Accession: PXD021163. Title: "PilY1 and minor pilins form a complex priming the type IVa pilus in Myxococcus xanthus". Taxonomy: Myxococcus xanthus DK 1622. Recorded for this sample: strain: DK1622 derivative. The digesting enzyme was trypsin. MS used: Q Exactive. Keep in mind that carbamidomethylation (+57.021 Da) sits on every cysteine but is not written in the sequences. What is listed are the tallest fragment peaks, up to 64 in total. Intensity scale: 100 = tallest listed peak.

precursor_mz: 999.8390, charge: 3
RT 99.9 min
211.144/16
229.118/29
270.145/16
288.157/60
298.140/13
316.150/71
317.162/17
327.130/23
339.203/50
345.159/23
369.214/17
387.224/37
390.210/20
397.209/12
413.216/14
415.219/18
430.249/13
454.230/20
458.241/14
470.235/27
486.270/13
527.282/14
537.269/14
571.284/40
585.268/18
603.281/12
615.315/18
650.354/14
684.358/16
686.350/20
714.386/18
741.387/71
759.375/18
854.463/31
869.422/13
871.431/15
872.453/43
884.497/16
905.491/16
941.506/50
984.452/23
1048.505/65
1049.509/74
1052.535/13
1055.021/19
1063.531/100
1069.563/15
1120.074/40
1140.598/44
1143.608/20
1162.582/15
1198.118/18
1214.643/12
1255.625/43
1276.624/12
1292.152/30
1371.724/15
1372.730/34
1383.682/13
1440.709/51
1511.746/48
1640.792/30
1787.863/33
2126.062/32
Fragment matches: y_3 +HEK = 413.216 | y_4 +G = 470.235 | y_5 +T = 571.284 | y_6 +L = 684.358 | y_7 +G = 741.387 | y_8 +L = 854.463 | y_9 +S = 941.506 | y_10 +Q = 1069.563 | y_11 +A = 1140.598 | y_12 +D = 1255.625 | y_13 +Q = 1383.682 | y_14 +G = 1440.709 | y_15 +A = 1511.746 | y_16 +E = 1640.792 | y_17 +F = 1787.863 | y_20 +PLQ = 2126.062 | y_20++ = 1063.531 | y_21++ +L = 1120.074 | y_23++ +GV = 1198.118 | y_25++ +GM = 1292.152 | b_3 +SN[Deamidated]L = 316.150 | b_4 +V = 415.219 | b_6 +GM = 603.281 | b_8 +GV = 759.375 | b_9 +L = 872.453 | y_10-NH3 = 1052.535 | y_20-NH3++ = 1055.021 | b_3-H2O = 298.140 | b_4-H2O = 397.209 | b_5-H2O = 454.230 | b_6-H2O = 585.268 | a_3 = 288.157 | a_4 = 387.224 | internal LP = 211.144 | internal N[Deamidated]L = 229.118 | internal PLQ = 339.203 | internal VGMG = 345.159 | internal PLQF = 486.270 | internal PLQFE = 615.315 | internal PLQFEA = 686.350
Proposed peptide: SN[Deamidated]LVGMGVLPLQFEAGQDAQSLGLTGHEK
Probability correct: 98%
Other candidates: none close
Chemical formula: C130H209N35O44S | Calculated monoisotopic mass: 2996.4913 Da | Mass error: +1.3 ppm | Share of listed intensity explained: 71% | Protein: Aconitate hydratase (acnA, Q1DCK3) | Organism: Myxococcus xanthus | Measured neutral mass: 2996.495 Da | Order not shown by the fragments: S1-L3, G5-M6, G7-V8, P10-Q12, H27-K29